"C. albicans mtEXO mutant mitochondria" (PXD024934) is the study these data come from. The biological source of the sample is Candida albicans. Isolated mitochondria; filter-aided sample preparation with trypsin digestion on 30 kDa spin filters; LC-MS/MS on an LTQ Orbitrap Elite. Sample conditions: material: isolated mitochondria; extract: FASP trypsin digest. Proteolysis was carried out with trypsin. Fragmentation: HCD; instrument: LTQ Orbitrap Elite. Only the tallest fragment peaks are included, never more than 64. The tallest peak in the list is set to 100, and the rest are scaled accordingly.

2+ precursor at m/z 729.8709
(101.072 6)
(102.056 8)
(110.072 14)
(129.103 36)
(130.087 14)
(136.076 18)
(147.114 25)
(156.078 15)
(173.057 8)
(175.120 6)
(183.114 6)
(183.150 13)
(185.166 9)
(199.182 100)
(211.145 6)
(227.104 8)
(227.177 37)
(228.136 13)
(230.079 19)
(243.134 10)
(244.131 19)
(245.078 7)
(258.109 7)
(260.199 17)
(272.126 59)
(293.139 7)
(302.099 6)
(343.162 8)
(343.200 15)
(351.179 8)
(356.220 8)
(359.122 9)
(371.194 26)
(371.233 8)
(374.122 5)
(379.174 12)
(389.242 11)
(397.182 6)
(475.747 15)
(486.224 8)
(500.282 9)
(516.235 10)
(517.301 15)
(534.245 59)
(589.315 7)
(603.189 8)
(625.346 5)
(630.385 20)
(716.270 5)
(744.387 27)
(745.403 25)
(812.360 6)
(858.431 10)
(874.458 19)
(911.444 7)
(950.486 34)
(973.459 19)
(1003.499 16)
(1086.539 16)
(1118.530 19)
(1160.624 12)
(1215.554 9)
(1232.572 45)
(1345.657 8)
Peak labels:
* 101.072 = imm Q
* 102.056 = imm E
* 129.103 = y1-H2O+
* 130.087 = y1-NH3+
* 147.114 = y1+
* 199.182 = a2+
* 227.177 = b2+
* 260.199 = y2+
* 343.162 = int LND
* 359.122 = int NDE
* 371.194 = int LQE
* 371.233 = y3-H2O+
* 374.122 = int DEE
* 389.242 = y3+
* 486.224 = int EDLQ
* 517.301 = y4+
* 630.385 = y5+
* 874.458 = y7+
* 1003.499 = y8+
* 1118.530 = y9+
* 1215.554 = y10-NH3+
* 1232.572 = y10+
* 1345.657 = y11+
Match: ILNDEEDLQEIK [0.99]
Modified residues: none | Chemical formula: C62H103N15O25 | Theoretical neutral mass: 1457.7250 Da | Precursor mass error: +1.6 ppm | Matched intensity: 45% | Cleavages seen: 10 of 11 | Protein match: Coatomer subunit beta (SEC26, Q5A6M6) | Residues: 622-633 | Neutral mass: 1457.727 Da